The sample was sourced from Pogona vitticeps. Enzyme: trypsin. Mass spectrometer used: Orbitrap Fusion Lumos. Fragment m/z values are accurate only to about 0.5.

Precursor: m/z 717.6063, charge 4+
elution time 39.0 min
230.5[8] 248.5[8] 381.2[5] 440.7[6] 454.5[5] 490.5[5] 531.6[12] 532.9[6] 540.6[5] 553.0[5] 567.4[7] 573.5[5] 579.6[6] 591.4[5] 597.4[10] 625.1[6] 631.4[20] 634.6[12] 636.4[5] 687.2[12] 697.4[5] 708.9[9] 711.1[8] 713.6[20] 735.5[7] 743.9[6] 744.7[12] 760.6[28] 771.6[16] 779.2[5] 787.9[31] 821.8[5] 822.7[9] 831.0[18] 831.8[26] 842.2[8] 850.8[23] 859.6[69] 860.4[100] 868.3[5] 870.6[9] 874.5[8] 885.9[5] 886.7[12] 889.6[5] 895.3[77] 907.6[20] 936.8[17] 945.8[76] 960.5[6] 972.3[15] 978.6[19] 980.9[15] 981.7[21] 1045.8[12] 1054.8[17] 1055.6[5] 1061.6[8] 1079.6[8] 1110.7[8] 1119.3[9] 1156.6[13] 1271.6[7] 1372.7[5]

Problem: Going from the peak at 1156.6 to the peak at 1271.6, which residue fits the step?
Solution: Spacing 115.0 -> aspartate (D), residue mass 115.0.

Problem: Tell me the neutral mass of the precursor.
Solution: It comes to 2866.396 Da, via (m/z − 1.00728) × 4.

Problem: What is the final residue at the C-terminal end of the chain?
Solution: The residue is lysine (K).

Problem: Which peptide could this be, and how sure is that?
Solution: TKSASGVEFATAGSSNTDTGKVHGSLETK (very strong, 99%)

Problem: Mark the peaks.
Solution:
mz,ion
454.5,b9++
540.6,b11++
573.5,y17+++
597.4,y18+++
631.4,b7
634.6,y6
636.4,y12++
687.2,y13++
743.9,y14++
760.6,b8
771.6,y7
787.9,y15++
831.0,y16++
859.6,y17++
870.6,y8
874.5,b27+++ or y27-H2O+++
889.6,b9-H2O
895.3,y18++
907.6,b9
936.8,y19-H2O++
945.8,y19++
960.5,b10-H2O
972.3,y20-H2O++
978.6,b10
1045.8,y21-H2O++
1054.8,y21++
1061.6,b11-H2O
1079.6,b11
1119.3,y22++
1156.6,y11
1271.6,y12
1372.7,y13

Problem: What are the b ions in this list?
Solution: b7, b8, b9, b10 and b11.